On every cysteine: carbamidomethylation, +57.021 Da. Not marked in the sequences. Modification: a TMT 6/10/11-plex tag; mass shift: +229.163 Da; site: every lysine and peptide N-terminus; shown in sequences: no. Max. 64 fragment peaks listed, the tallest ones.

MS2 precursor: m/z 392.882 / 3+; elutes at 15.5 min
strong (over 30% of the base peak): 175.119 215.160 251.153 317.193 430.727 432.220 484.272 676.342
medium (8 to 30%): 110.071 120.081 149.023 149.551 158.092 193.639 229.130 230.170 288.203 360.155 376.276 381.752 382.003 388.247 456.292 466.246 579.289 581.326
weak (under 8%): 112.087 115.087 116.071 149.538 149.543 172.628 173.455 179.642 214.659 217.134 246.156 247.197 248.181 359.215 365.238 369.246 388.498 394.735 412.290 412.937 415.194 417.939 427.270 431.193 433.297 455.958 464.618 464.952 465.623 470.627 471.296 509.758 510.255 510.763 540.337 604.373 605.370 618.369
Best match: RDPFDAAR [almost certain]
Modifications: only the fixed ones; Formula: C48[13C]4H82N15[15N]O15; Calculated mass: 1175.6250 Da; Matched intensity: 56%; Organism: Homo sapiens; Order not shown by the fragments: none
Identified fragments: [(175.12, "y1"), (246.16, "y2"), (317.19, "y3"), (432.22, "y4"), (579.29, "y5"), (676.34, "y6"), (193.64, "b1^2"), (251.15, "b2^2"), (430.73, "b5^2"), (466.25, "b6^2"), (158.09, "y1-NH3"), (229.13, "y2-NH3"), (415.19, "y4-NH3"), (484.27, "b2-NH3"), (581.33, "b3-NH3"), (360.16, "internal-DPF"), (431.19, "internal-PFDA"), (112.09, "immonium R-NH3"), (120.08, "immonium F"), (230.17, "cleaved tag")]

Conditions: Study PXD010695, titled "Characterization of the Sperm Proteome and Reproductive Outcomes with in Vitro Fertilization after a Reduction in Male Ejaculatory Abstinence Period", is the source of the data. Sampled organism(s): Homo sapiens. Sample details: material: sperm from semen; clinical group: normal. The proteins had been digested by trypsin. Instrument: Orbitrap Fusion; fragmentation: HCD.